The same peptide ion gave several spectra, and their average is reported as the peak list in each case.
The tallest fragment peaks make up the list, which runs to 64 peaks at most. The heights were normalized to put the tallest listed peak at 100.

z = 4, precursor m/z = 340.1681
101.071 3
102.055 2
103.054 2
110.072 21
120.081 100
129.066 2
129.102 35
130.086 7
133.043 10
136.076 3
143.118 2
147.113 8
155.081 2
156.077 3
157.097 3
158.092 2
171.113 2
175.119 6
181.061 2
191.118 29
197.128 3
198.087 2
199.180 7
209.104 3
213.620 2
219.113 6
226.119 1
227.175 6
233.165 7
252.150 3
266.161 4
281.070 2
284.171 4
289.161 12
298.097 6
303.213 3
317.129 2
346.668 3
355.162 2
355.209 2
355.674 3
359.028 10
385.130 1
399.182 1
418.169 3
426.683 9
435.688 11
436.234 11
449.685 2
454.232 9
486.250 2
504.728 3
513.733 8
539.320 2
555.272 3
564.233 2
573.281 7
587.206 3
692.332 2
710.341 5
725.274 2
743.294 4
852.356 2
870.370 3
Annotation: 147.113 is y(1), 284.171 is y(2), 355.209 is y(3), 486.250 is y(4), 573.281 is y(5), 710.341 is y(6), 355.674 is y(6) 2+, 870.370 is y(7), 435.688 is y(7) 2+, 513.733 is y(9) 2+, 219.113 is b(2), 129.102 is y(1)-H2O, 130.086 is y(1)-NH3, 266.161 is y(2)-H2O, 555.272 is y(5)-H2O, 692.332 is y(6)-H2O, 346.668 is y(6)-H2O 2+, 852.356 is y(7)-H2O, 426.683 is y(7)-H2O 2+, 504.728 is y(9)-H2O 2+, 191.118 is a(2), 143.118 is internal LG-CO, 157.097 is internal GV, 171.113 is internal LG, 209.104 is internal AH, 298.097 is internal C[+57.0215]H, 317.129 is internal GVC[+57.0215], 385.130 is internal C[+57.0215]HS, 110.072 is Imm-H, 120.081 is Imm-F, 133.043 is Imm-C(cam)
Potential peptides:
1) AFLGVC[+57.0215]HSMAHK, 0.99
Modifications: carbamidomethylation on C6; Formula: C59H92N18O15S2; Cleavages seen: 9 of 11; From protein: Bifunctional aldehyde-alcohol dehydrogenase AdhE (adhE, P0A9Q7); Location: 717-728; Protein's organism: Escherichia coli; Order not fixed by the main ion series: A1-F2, G4-V5

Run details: The sample derives from Escherichia coli. Fragmentation: HCD.